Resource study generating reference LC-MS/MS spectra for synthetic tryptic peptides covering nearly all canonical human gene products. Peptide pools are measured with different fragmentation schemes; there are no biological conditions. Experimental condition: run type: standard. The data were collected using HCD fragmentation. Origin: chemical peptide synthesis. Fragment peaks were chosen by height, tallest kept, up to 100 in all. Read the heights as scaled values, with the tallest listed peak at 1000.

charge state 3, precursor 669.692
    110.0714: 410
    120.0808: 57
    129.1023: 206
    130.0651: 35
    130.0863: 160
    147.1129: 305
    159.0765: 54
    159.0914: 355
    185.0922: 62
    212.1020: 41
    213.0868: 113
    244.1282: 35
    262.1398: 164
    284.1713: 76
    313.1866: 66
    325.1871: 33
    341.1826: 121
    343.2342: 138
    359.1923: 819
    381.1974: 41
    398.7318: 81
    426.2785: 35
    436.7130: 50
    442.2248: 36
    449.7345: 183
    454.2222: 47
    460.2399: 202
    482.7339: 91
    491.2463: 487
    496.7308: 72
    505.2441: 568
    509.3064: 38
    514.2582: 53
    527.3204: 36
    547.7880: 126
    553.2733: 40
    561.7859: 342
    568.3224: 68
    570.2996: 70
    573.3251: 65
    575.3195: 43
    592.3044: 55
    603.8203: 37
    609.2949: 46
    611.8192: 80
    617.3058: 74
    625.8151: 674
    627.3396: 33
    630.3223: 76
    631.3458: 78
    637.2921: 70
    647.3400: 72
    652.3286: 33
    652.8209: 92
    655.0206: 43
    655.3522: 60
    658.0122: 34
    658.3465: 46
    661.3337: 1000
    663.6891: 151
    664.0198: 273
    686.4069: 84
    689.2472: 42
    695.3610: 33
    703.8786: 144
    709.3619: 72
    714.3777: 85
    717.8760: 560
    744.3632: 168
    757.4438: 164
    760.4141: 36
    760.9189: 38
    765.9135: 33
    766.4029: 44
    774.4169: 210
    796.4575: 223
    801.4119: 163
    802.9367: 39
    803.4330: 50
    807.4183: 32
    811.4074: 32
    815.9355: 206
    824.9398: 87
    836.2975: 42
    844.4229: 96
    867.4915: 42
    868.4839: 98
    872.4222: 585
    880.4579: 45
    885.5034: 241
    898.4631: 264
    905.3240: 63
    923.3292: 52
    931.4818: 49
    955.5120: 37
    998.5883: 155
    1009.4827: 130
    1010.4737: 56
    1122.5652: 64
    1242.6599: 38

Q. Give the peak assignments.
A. 110.0714 imm H; 129.1023 y_1-18; 130.0863 y_1-17; 147.1129 y_1; 159.0765 a_2; 185.0922 PD-28 internal; 213.0868 PD internal; 244.1282 y_2-18; 262.1398 y_2; 313.1866 LQA internal; 341.1826 y_3-18; 359.1923 y_3; 436.7130 b_8^2; 442.2248 y_4-18; 460.2399 y_4; 496.7308 b_9-17^2; 505.2441 b_9^2; 553.2733 b_10-17^2; 561.7859 b_10^2; 568.3224 y_10^2; 573.3251 y_5; 617.3058 b_11-17^2; 625.8151 b_11^2; 630.3223 b_6; 631.3458 y_17^3; 652.3286 b_12-18^2; 652.8209 b_12-17^2; 661.3337 b_12^2; 663.6891 parent-18^3; 664.0198 parent-17^3; 686.4069 y_6; 709.3619 b_13-17^2; 717.8760 b_13^2; 744.3632 b_7; 757.4438 y_7; 774.4169 b_14^2; 815.9355 b_15-18^2; 824.9398 b_15^2; 844.4229 a_8; 867.4915 y_15^2; 868.4839 y_8-17; 872.4222 b_8; 885.5034 y_8; 998.5883 y_9; 1009.4827 b_9; 1122.5652 b_10

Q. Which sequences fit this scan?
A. DASRSLNQHLQALLTPDK
Match confidence: secure